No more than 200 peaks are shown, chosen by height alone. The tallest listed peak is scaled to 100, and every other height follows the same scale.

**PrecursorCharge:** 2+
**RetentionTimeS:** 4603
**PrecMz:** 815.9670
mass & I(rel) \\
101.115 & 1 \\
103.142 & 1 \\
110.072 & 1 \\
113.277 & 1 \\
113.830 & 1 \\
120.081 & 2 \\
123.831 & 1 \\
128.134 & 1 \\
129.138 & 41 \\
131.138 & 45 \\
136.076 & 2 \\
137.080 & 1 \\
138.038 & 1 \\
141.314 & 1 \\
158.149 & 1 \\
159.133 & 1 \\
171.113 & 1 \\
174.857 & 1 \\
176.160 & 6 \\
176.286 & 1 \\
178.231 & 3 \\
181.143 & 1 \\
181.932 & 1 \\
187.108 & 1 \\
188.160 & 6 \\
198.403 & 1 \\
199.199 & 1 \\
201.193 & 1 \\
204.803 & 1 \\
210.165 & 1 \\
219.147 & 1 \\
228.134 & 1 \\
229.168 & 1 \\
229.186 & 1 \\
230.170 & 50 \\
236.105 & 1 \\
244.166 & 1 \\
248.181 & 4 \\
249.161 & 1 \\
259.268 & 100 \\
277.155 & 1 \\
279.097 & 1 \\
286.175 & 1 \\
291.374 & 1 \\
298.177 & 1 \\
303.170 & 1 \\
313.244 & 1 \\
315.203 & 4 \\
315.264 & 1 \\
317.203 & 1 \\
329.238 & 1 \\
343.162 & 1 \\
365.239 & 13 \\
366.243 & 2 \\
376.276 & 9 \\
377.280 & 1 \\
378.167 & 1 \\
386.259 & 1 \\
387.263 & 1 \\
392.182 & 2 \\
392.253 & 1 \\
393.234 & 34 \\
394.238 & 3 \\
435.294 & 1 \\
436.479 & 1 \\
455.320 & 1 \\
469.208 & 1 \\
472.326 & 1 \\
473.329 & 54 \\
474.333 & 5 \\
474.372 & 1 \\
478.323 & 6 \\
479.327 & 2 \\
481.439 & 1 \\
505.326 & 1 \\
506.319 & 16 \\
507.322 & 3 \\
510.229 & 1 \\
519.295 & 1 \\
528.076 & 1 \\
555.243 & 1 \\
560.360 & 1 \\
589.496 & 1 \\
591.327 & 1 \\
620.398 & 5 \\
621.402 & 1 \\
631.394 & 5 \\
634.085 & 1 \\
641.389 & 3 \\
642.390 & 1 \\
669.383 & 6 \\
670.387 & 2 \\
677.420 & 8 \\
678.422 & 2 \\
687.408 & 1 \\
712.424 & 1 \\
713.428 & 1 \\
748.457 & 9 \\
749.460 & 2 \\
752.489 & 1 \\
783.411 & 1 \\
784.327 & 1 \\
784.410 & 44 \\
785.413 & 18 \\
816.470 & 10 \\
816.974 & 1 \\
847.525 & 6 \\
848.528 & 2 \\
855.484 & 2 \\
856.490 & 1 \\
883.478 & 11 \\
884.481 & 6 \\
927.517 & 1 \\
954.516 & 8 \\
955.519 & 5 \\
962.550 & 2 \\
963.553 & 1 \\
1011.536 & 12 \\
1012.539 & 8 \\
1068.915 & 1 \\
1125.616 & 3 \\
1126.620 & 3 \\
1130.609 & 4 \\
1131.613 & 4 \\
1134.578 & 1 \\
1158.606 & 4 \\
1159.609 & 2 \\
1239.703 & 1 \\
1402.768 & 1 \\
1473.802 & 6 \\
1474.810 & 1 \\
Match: [TMT6plex]-YIYDVAGFPK[TMT6plex]
Reliability: 99%
Other candidates: none found
Mods: a TMT 6/10/11-plex tag on the N-terminus and a TMT 6/10/11-plex tag on K10
Monoisotopic mass: 1629.9172 Da
Error: +1.4 ppm
Share of listed intensity explained: 72%
Species: Bacillus subtilis
Neutral mass: 1629.919 Da
Fragment annotation: 120.081: imm F, 128.134: reporter ion, 129.138: reporter ion, 131.138: reporter ion, 136.076: imm Y, 137.080: imm Y M+1, 171.113: internal VA, 228.134: internal VAG, 230.170: cleaved tag, 249.161: internal IY-CO, 277.155: internal IY, 279.097: internal YD, 343.162: internal DVAG, 365.239: a1, 366.243: a1 M+1, 376.276: y1, 377.280: y1 M+1, 378.167: internal YDV, 392.182: internal IYD, 393.234: b1, 394.238: b1 M+1, 455.320: y2-H2O, 473.329: y2, 474.333: y2 M+1, 478.323: a2, 479.327: a2 M+1, 506.319: b2, 507.322: b2 M+1, 620.398: y3, 621.402: y3 M+1, 641.389: a3, 642.390: a3 M+1, 669.383: b3, 670.387: b3 M+1, 677.420: y4, 678.422: y4 M+1, 748.457: y5, 749.460: y5 M+1, 784.410: b4, 785.413: b4 M+1, 847.525: y6, 848.528: y6 M+1, 855.484: a5, 856.490: a5 M+1, 883.478: b5, 884.481: b5 M+1, 954.516: b6, 955.519: b6 M+1, 962.550: y7, 963.553: y7 M+1, 1011.536: b7, 1012.539: b7 M+1, 1125.616: y8, 1126.620: y8 M+1, 1130.609: a8, 1131.613: a8 M+1, 1158.606: b8, 1159.609: b8 M+1

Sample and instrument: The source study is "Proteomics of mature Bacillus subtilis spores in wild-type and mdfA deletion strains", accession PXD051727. The sample originates from Bacillus subtilis PY79. Conditions of this sample: strain: PY79; material: mature spores; extract: high pH reversed-phase peptide fraction; fraction: 6. The proteins were cleaved with trypsin. Instrument for these spectra: Orbitrap Fusion.